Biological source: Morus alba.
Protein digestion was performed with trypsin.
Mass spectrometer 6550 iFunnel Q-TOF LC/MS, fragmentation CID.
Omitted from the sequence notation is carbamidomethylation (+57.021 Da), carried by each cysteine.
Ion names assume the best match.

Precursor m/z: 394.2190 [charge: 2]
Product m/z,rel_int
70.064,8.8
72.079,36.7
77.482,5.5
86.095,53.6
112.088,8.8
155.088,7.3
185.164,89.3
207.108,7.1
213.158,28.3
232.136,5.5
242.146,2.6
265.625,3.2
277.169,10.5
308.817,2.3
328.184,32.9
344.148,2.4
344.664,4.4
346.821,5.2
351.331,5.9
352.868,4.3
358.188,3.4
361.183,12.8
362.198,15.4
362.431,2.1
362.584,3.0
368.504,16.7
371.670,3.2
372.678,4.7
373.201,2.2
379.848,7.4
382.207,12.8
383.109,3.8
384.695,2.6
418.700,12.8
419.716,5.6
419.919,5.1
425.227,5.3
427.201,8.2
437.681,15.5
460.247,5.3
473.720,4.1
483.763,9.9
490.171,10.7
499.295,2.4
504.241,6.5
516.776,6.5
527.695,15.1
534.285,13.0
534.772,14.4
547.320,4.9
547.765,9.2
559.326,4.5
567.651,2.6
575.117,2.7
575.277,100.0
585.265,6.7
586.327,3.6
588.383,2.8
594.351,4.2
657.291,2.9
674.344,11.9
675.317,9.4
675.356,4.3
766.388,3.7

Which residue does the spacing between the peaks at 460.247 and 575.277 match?
The step is 115.030; aspartate (D) has residue mass 115.027 and matches it.

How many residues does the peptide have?
Its length is 7 residues.

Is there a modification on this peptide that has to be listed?
The answer is no.

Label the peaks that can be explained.
72.079 -> imm. V; 86.095 -> imm. L/I; 185.164 -> a2; 213.158 -> b2; 232.136 -> y2; 328.184 -> b3; 344.148 -> y3-NH3; 361.183 -> y3; 460.247 -> y4; 575.277 -> y5; 674.344 -> y6

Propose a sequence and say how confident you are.
#1 LVDVEGR: probable

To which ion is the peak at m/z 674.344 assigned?
m/z 674.344 is labelled y6, which refers to the last 6 residues (VDVEGR), charge 1+.